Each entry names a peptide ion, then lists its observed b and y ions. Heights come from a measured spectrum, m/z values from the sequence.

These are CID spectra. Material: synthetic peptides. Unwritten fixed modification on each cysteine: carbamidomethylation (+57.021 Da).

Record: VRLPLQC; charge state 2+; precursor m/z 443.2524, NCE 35
179.05 <51> "y1"
256.18 <21> "b2"
290.20 <15> "b5^2"
307.11 <19> "y2"
354.23 <15> "b6^2"
369.26 <25> "b3"
393.72 <2> "y6^2"
420.19 <7> "y3"
466.31 <2> "b4"
517.24 <19> "y4"
579.40 <38> "b5"
630.33 <29> "y5"
707.46 <100> "b6"

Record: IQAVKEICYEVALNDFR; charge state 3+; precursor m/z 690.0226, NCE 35
242.15 <10> "b2"
313.19 <8> "b3"
322.19 <24> "y2"
332.67 <1> "y5^2"
368.19 <2> "y6^2"
391.74 <3> "b7^2"
412.26 <15> "b4"
417.73 <6> "y7^2"
437.21 <16> "y3"
471.76 <4> "b8^2"
482.25 <3> "y8^2"
540.35 <4> "b5"
551.26 <74> "y4"
553.29 <11> "b9^2"
563.78 <7> "y9^2"
617.81 <52> "b10^2"
643.80 <5> "y10^2"
664.34 <87> "y5"
667.34 <97> "b11^2"
669.39 <7> "b6"
702.86 <55> "b12^2"
735.38 <100> "y6"
759.41 <43> "b13^2"
782.48 <10> "b7"
816.43 <14> "b14^2"
828.91 <8> "y13^2"
834.45 <39> "y7"
873.94 <24> "b15^2"
878.44 <8> "y14^2"
913.96 <84> "y15^2"
942.51 <9> "b8"
947.47 <5> "b16^2"
963.49 <10> "y8"
977.99 <2> "y16^2"
1105.57 <5> "b9"
1126.55 <6> "y9"
1234.61 <10> "b10"
1333.68 <2> "b11"
1404.72 <2> "b12"

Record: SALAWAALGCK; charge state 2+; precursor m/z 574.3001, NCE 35
272.16 <19> "b3"
307.14 <9> "y2"
343.20 <18> "b4"
364.16 <47> "y3"
403.20 <1> "y7^2"
477.25 <23> "y4"
495.27 <27> "y9^2"
529.28 <21> "b5"
530.78 <7> "y10^2"
548.29 <100> "y5"
600.31 <48> "b6"
619.32 <49> "y6"
671.35 <16> "b7"
784.44 <31> "b8"
805.40 <63> "y7"
841.46 <9> "b9"
876.44 <39> "y8"
989.52 <10> "y9"
1001.49 <13> "b10"